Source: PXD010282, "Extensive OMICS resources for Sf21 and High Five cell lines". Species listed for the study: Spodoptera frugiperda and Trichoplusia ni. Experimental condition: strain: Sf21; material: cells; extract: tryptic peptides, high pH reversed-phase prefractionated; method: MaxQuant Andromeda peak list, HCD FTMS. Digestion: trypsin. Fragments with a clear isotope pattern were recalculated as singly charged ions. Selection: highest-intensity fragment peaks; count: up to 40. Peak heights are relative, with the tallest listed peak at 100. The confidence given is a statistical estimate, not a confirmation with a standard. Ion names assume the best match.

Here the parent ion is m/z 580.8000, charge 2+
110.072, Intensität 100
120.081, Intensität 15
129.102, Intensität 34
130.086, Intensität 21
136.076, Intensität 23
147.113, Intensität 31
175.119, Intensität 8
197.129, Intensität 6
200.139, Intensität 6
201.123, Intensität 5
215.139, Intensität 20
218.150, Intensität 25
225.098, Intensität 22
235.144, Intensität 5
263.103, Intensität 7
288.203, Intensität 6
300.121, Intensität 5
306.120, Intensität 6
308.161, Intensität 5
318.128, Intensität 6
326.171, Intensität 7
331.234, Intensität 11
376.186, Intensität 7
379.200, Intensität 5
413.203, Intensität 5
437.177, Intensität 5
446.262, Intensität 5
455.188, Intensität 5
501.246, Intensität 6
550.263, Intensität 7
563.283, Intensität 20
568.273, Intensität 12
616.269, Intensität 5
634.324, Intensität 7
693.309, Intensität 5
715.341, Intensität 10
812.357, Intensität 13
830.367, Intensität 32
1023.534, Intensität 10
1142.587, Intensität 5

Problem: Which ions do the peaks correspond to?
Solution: 147.113 [y1], 218.150 [y2], 331.234 [y3], 446.262 [y4], 1023.534 [y9], 225.098 [b2], 455.188 [b4], 568.273 [b5], 715.341 [b6], 830.367 [b7], 129.102 [y1-H2O], 130.086 [y1-NH3], 200.139 [y2-H2O], 201.123 [y2-NH3], 437.177 [b4-H2O], 550.263 [b5-H2O], 812.357 [b7-H2O], 197.129 [internal TL-H2O], 215.139 [internal TL], 263.103 [internal FD], 300.121 [internal SET-H2O], 318.128 [internal SET], 376.186 [internal LFD], 110.072 [imm(H)], 120.081 [imm(F)]

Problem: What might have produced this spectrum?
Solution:
1. HSETLFDIAK (0.99)

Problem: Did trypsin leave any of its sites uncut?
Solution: No, none.

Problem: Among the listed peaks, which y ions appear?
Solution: y1, y2, y3, y4 and y9.

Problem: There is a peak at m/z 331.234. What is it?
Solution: At m/z 331.234 the ion is y3, which denotes the last 3 residues (IAK), charge 1+.